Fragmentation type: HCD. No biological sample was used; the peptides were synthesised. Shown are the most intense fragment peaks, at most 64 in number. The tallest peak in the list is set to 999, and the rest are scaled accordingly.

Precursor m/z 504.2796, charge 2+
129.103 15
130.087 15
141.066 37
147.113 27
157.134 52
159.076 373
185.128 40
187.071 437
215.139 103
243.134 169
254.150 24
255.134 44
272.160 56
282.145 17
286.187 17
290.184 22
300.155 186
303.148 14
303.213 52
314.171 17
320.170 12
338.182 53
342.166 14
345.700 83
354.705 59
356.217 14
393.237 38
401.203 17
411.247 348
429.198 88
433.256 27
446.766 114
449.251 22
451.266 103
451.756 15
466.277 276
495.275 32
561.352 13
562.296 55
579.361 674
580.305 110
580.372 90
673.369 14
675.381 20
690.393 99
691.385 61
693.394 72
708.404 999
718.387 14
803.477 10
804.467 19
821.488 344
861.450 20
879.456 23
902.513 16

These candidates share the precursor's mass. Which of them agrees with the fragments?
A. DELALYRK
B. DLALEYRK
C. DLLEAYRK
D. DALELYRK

Option D: DALELYRK. Matched b and y ions by option: 8 for A, 8 for B, 5 for C and 14 for D.

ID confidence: secure
Ions assigned:
- y1-H2O, 129.103
- y1-NH3, 130.087
- y1, 147.113
- AL-CO internal, 157.134
- a2, 159.076
- AL internal, 185.128
- b2, 187.071
- LE-CO internal, 215.139
- LE internal, 243.134
- a3, 272.160
- b3-H2O, 282.145
- y2-NH3, 286.187
- y4++, 290.184
- b3, 300.155
- y2, 303.213
- ALE internal, 314.171
- YR internal, 320.170
- y5-H2O++, 345.700
- y5++, 354.705
- LEL internal, 356.217
- a4, 401.203
- y6++, 411.247
- b4, 429.198
- LYR internal, 433.256
- y7++, 446.766
- y3-NH3, 449.251
- y3, 466.277
- parent-H2O++, 495.275
- y4-H2O, 561.352
- ELYR internal, 562.296
- y4, 579.361
- y5-H2O, 690.393
- y5, 708.404
- y6-H2O, 803.477
- y6-NH3, 804.467
- y6, 821.488
- b7, 861.450